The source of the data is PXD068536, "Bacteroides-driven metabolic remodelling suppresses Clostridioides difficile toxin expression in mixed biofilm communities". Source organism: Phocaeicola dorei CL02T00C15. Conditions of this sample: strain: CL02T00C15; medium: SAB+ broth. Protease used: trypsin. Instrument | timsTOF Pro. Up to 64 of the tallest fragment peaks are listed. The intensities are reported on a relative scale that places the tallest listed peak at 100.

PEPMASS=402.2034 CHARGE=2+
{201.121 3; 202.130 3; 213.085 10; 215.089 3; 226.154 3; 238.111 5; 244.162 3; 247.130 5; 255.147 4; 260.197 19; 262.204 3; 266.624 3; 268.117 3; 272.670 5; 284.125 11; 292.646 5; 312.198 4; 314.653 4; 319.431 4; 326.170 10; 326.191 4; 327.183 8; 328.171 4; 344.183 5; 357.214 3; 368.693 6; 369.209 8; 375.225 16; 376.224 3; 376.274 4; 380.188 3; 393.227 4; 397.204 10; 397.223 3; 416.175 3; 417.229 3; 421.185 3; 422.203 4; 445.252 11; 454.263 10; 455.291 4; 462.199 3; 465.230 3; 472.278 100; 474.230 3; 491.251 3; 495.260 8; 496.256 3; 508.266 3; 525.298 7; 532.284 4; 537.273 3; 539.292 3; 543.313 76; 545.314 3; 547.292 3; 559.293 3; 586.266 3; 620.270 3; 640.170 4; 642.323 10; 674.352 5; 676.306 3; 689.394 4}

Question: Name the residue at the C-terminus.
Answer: Lysine, written K.

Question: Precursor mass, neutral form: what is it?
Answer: The value is 802.392 Da, the product of (m/z − 1.00728) and 2.

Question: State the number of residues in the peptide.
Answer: It has 7 residues.

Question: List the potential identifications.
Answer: EMAPDLK
Chance of being right: 99%

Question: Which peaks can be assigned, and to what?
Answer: 213.085: PD internal, 260.197: y(2), 284.125: APD internal, 326.170: PDL internal, 357.214: y(3)-H2O, 375.225: y(3), 454.263: y(4)-H2O, 472.278: y(4), 543.313: y(5), 674.352: y(6)

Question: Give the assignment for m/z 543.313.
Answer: The peak at m/z 543.313 is assigned to y(5), which represents the last 5 residues (APDLK), charge 1+.

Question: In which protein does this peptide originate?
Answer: Phosphate acetyltransferase (pta, A0AAP2H308), residues 234 to 240.